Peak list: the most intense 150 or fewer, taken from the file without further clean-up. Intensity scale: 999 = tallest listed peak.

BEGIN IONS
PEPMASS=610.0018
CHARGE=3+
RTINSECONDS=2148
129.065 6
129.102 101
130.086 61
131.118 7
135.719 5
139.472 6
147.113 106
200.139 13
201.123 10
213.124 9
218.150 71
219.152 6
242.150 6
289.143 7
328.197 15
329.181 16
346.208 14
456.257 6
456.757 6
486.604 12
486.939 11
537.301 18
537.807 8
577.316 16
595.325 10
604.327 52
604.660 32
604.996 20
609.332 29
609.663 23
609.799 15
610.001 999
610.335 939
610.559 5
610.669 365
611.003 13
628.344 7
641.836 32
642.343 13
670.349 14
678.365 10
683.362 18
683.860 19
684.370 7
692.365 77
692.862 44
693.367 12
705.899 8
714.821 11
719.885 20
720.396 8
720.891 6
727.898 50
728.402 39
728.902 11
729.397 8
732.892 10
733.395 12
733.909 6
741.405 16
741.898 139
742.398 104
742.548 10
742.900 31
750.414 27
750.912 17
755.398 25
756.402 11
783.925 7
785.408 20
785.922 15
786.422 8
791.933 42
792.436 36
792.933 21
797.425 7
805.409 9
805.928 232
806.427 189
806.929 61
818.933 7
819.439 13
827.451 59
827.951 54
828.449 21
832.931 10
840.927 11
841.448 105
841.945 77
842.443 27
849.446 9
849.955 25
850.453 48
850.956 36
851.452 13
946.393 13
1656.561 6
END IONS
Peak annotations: 147.113 y1 +K, 218.150 y2 +A, 346.208 y3 +Q, 537.301 y9 2+, 486.604 y12 3+ +RLD, 242.150 b2 +LQ, 755.398 b6, 456.257 b7 2+ +R, 577.316 b9 2+ +LE, 641.836 b10 2+ +E, 692.365 b11 2+ +T, 741.898 b12 2+ +V, 805.928 b13 2+ +Q, 841.448 b14 2+ +A, 129.102 y1-H2O, 130.086 y1-NH3, 200.139 y2-H2O, 201.123 y2-NH3, 328.197 y3-H2O, 329.181 y3-NH3, 720.396 y12-H2O 2+, 785.408 y13-NH3 2+, 849.446 y14-NH3 2+, 683.362 b11-H2O 2+, 732.892 b12-H2O 2+, 832.931 b14-NH3 2+, 604.327 p-NH3 3+, 610.001 p 3+, 219.152 y2 13C, 456.757 b7 2+ 13C, 486.939 y12 3+ 13C, 537.807 y9 2+ 13C, 604.660 p-NH3 3+ 13C, 604.996 p-NH3 3+ 13C2, 610.335 p 3+ 13C, 610.669 p 3+ 13C2, 611.003 p 3+ 13C3, 642.343 b10 2+ 13C, 683.860 b11-H2O 2+ 13C, 692.862 b11 2+ 13C, 693.367 b11 2+ 13C2, 720.891 y12-H2O 2+ 13C, 733.395 b12-H2O 2+ 13C, 742.398 b12 2+ 13C, 742.900 b12 2+ 13C2, 756.402 b6 13C, 806.427 b13 2+ 13C, 806.929 b13 2+ 13C2, 841.945 b14 2+ 13C, 842.443 b14 2+ 13C2
Leading candidate: LQERLDRLEETVQAK
Estimated confidence: 99%
Precursor mass error: -0.8 ppm; Intensity explained: 83%; Protein match: Coronin-1A (Coro1a, O89053); Protein positions: 447-461; Taxon: Mus musculus

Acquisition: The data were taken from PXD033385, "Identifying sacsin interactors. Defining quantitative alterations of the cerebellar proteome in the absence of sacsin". The study's record names Homo sapiens and Mus musculus. Recorded for this sample: strain: C57BL/6; material: cerebellum; genotype: Sacs knockout; extract: whole tissue lysate (8 M urea); method: Orbitrap Exploris 480. Proteolysis was carried out with trypsin. Fragmentation was carried out by HCD.